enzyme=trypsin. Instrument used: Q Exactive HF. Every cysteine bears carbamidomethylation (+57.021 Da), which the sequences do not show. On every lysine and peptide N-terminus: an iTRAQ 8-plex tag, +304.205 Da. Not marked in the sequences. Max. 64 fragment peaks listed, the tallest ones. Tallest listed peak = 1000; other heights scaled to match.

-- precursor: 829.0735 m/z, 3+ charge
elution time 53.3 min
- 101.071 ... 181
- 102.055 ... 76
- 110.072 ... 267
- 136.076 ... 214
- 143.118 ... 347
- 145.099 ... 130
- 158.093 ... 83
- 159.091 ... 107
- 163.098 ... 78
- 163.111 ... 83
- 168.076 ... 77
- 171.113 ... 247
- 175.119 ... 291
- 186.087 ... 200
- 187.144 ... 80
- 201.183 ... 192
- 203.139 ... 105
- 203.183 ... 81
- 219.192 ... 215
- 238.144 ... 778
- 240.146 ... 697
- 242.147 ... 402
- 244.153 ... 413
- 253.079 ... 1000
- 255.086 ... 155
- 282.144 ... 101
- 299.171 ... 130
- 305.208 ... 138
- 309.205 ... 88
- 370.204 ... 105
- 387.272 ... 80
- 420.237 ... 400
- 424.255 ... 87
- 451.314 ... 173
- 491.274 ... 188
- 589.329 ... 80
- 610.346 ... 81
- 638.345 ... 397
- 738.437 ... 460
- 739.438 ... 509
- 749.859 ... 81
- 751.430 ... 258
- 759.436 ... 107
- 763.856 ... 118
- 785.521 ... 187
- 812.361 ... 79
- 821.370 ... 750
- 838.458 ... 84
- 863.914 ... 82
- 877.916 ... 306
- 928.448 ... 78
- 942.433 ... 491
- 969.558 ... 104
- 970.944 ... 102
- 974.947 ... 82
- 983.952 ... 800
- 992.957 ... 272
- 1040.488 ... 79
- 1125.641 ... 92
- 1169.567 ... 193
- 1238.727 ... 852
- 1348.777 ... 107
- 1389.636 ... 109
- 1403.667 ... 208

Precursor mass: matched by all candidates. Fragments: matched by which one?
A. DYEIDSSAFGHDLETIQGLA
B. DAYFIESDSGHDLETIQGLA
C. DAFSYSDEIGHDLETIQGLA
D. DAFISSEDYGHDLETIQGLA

Option: D; peptide: DAFISSEDYGHDLETIQGLA. Count the b and y ions that match: 8 for A, 9 for B, 10 for C and 13 for D.

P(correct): 99%
Ion assignments: y2 +LA = 203.139; b1 +D = 420.237; b2 +A = 491.274; b3 +F = 638.345; b4 +I = 751.430; b5 +S = 838.458; b8 +SED = 1169.567; b10 +YG = 1389.636; b11++ +H = 763.856; b12++ +D = 821.370; b13++ +L = 877.916; b14++ +E = 942.433; b15++ +T = 992.957; b12-H2O++ = 812.361; b15-H2O++ = 983.952; b16-H2O++ = 1040.488; a3 = 610.346; internal IQG = 299.171; imm. Q = 101.071; imm. E = 102.055; imm. H = 110.072; imm. Y = 136.076